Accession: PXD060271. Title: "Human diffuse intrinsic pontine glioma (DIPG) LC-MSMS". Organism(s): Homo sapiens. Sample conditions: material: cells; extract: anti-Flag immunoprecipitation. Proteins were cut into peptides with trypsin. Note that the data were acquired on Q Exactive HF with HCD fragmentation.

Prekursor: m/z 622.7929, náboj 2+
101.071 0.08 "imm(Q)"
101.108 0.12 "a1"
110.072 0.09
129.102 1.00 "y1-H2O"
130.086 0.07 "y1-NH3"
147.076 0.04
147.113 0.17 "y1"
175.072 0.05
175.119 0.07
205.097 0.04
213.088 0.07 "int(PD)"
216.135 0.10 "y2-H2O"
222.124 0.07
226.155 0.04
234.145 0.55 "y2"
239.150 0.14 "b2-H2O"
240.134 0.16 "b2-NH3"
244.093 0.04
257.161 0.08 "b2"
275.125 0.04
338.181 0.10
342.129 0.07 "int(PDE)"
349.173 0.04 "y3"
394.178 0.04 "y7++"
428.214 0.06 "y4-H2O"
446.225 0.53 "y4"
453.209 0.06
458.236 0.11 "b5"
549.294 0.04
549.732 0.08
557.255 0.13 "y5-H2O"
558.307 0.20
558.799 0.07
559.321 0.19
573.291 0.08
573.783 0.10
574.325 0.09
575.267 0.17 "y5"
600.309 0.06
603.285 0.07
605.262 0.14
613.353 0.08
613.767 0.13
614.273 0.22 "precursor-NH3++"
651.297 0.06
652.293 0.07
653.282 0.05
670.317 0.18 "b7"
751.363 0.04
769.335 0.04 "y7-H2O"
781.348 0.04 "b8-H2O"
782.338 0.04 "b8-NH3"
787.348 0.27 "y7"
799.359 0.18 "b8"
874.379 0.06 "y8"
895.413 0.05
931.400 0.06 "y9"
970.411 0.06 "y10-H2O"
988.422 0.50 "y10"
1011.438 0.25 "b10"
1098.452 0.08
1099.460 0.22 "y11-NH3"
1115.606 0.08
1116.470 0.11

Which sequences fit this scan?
{"KQGGSPDEPDSK": "99%"}

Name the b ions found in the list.
b2, b5, b7, b8 and b10.

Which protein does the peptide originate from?
A-kinase anchor protein 8-like (AKAP8L, Q9ULX6), residues 279 to 290.

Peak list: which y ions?
y1, y2, y3, y4, y5, y7, y8, y9 and y10.

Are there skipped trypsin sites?
1, C-terminal to K1.